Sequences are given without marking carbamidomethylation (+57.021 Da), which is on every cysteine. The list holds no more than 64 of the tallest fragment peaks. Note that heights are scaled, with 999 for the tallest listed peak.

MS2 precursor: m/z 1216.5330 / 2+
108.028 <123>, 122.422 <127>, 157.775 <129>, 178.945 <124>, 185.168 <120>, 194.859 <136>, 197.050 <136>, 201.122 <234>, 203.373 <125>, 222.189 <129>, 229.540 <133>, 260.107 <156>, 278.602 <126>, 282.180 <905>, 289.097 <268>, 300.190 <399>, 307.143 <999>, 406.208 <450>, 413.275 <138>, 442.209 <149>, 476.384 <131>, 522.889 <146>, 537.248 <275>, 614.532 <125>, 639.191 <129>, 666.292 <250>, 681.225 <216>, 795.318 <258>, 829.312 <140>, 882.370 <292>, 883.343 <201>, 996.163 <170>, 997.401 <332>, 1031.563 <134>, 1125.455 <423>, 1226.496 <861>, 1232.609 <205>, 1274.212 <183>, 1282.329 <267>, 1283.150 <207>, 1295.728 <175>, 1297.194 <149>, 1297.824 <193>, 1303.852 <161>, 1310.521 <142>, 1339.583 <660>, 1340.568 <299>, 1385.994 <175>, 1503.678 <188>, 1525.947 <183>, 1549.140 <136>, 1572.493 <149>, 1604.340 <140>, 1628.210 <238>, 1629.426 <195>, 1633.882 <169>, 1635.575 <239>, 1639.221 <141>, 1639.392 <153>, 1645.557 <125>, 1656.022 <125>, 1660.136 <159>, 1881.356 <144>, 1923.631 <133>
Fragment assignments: b2 at 201.122 | internal VC at 260.107 | b3-H2O at 282.180 | internal CQ at 289.097 | b3 at 300.190 | y2 at 307.143 | y3 at 406.208 | b4 at 413.275 | y4 at 537.248 | y5 at 666.292 | y7 at 882.370 | y8 at 997.401 | y9 at 1125.455 | y10 at 1226.496 | y11 at 1339.583
Rank 1: LSVLCQDNYLTQDSEEMVCK
Assignment confidence: secure
Runners-up: -
Modifications: only the fixed ones | Formula: C100H162N26O38S3 | Theoretical neutral mass: 2431.0705 Da | Intensity explained: 45% | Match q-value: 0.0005 | Order not fixed by the main ion series: L1-S2, C5-Y9, S14-E15, C19-K20

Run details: The enzyme used for digestion was trypsin. The data come from LTQ Orbitrap Velos.